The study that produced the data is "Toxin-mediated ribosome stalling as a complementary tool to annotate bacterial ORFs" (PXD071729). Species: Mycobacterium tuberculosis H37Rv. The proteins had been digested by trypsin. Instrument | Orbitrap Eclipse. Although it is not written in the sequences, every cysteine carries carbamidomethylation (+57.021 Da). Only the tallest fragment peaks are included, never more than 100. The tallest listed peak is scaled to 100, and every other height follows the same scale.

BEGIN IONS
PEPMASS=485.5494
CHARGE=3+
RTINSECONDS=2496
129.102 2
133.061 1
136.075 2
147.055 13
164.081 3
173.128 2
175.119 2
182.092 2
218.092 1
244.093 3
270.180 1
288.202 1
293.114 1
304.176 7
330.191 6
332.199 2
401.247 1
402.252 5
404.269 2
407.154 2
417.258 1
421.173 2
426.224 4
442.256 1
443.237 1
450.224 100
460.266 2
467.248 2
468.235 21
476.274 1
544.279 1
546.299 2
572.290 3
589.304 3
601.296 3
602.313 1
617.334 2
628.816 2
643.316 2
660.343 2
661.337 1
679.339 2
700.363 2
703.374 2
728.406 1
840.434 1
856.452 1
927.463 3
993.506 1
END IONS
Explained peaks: 175.12 is y1 +R, 460.27 is y3 +K[Carbamyl]N, 589.30 is y4 +E, 660.34 is y5 +A, 244.09 is b2 +DQ, 407.15 is b3 +Y, 443.24 is y3-17, 643.32 is y5-17, 136.08 is immonium Y
Call: DQYEQMAEK[Carbamyl]NR (prob. 40%)
Observed mass: 1453.626 Da